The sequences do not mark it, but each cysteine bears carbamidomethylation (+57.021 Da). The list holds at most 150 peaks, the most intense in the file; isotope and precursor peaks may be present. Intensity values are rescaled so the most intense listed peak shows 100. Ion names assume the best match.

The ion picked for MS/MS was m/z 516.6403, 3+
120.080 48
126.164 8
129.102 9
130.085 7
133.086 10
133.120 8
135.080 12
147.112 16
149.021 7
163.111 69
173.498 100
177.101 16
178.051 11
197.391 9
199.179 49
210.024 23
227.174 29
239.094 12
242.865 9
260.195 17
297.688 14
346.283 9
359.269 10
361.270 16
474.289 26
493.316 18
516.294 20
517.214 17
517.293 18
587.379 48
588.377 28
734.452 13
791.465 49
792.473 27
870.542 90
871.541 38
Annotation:
y7 791.465
a2 199.179
imm. F 120.080
y5 587.379
b2 227.174
y5 iso1 588.377
y7 iso1 792.473
y4 474.289
y2 260.195
y1 147.112
y6 734.452
y3 359.269
y1-18 129.102
y1-17 130.085
Leading candidate: LLLTSTGAGFIDVIK (prob. 99%)
PTMs: none; Chemical formula: C72H122N16O21; Intensity explained: 41%; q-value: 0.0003; Protein: Chitinase-like protein 4 (Chil4, Q91Z98); Protein positions: 178-192; Species: Mus musculus

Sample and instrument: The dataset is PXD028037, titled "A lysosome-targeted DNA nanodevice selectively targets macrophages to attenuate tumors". Sample species: Mus musculus. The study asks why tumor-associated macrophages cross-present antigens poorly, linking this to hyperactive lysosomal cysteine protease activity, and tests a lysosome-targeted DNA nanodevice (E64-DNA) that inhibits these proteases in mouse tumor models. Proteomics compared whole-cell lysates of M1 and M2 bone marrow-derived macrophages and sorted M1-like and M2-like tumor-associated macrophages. enzyme=trypsin. Mass spectrometer Orbitrap Fusion Lumos, fragmentation HCD.